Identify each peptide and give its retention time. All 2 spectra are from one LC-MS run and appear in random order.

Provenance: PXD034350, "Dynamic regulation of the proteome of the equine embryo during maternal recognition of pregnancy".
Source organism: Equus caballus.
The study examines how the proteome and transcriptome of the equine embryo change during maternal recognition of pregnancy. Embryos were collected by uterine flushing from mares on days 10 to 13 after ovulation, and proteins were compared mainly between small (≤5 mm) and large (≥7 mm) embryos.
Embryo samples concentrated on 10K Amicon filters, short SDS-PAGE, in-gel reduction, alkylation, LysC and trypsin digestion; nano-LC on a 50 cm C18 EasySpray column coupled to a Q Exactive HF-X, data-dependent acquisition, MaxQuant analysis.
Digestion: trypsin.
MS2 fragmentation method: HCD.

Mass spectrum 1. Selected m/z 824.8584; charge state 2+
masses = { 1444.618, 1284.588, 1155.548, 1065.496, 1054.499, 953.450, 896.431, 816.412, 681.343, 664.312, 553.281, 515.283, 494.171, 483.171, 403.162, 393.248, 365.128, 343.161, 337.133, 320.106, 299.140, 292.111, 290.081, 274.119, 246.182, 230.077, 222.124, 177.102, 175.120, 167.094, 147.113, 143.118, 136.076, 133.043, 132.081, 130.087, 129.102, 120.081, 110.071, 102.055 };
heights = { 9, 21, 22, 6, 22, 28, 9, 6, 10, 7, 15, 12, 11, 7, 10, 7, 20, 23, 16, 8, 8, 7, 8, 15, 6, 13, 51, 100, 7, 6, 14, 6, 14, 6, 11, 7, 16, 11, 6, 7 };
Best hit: [+57.0215]-FC[+57.0215]ETTGSQQC[+57.0215]FVK
Match probability: 85%
Peak assignments: 102.055 (imm. E); 120.081 (imm. F); 129.102 (y1-H2O); 130.087 (y1-NH3); 133.043 (imm. C(cam)); 147.113 (y1); 177.102 (a1); 246.182 (y2); 290.081 (internal C[+57.0215]E); 337.133 (a2); 365.128 (b2); 393.248 (y3); 494.171 (b3); 553.281 (y4); 664.312 (y5-NH3); 681.343 (y5); 896.431 (y7); 953.450 (y8); 1054.499 (y9); 1155.548 (y10); 1284.588 (y11); 1444.618 (y12)
RT (min): 30.2

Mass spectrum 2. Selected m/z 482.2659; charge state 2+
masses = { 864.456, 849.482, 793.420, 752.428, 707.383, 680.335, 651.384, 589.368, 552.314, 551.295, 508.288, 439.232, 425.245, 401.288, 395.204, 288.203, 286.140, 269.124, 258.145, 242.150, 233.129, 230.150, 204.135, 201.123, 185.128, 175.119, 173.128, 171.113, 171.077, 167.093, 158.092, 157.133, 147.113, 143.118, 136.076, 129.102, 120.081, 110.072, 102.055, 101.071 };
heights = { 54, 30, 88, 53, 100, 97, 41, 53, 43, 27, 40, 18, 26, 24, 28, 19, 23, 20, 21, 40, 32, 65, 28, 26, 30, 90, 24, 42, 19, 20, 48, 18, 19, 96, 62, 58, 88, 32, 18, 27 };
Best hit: VAID[+57.0215]LGYR
Match probability: 90%
Peak assignments: 136.076 (imm. Y); 143.118 (a2); 158.092 (y1-NH3); 171.113 (b2); 175.119 (y1); 395.204 (y3); 508.288 (y4); 680.335 (y5); 793.420 (y6); 864.456 (y7)
RT (min): 32.2